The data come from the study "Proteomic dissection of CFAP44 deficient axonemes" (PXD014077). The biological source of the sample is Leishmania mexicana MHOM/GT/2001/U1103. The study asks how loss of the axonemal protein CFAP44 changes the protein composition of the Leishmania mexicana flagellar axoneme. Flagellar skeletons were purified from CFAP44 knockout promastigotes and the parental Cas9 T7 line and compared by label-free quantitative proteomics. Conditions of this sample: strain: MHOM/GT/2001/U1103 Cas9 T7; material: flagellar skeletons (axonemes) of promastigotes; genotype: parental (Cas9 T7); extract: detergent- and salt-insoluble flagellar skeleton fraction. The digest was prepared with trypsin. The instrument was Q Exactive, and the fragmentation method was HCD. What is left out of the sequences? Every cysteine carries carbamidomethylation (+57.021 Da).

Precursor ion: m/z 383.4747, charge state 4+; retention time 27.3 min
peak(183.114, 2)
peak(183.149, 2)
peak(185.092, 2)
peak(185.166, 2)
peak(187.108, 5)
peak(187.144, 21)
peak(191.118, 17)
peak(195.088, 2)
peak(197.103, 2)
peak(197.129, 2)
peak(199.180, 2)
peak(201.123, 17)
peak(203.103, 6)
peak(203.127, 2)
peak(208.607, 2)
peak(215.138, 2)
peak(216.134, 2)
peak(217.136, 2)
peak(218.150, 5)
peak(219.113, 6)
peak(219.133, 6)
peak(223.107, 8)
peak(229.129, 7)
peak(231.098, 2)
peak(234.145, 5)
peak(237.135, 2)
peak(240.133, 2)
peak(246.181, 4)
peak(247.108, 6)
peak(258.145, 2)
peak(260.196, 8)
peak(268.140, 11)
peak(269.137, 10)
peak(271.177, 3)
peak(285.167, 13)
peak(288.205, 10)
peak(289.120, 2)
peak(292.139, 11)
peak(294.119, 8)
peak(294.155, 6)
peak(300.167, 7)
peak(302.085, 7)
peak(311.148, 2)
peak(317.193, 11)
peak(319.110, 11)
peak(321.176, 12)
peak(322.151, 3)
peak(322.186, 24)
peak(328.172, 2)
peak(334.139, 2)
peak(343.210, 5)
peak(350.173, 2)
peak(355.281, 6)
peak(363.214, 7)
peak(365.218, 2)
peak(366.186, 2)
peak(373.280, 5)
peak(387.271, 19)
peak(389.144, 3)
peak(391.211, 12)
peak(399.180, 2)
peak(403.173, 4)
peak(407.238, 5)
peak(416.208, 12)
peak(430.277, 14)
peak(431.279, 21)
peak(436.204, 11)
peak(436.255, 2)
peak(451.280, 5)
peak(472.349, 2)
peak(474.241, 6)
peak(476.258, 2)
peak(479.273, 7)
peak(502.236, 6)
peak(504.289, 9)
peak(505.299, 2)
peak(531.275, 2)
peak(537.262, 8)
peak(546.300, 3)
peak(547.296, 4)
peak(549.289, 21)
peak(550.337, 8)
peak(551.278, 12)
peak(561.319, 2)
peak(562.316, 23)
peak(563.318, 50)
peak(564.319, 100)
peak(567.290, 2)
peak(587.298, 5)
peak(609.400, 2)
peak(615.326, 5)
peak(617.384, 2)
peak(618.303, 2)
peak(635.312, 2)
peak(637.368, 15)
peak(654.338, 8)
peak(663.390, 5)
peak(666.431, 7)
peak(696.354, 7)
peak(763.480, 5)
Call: NGRPITEPGHVIIK
Confidence in the match: high
Molecular formula: C68H115N21O19; Share of listed intensity explained: 7%; Bonds covered: 7 of 13; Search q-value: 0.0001; Protein: C2 domain-containing protein (LMXM_33_2540, E9B545); Order not shown by the fragments: N1-R3, P4-E7, I13-K14
Fragment ions: 260.196 -> y2, 373.280 -> y3, 187.144 -> y3^2+, 472.349 -> y4, 609.400 -> y5, 666.431 -> y6, 763.480 -> y7, 328.172 -> b3, 311.148 -> b3-NH3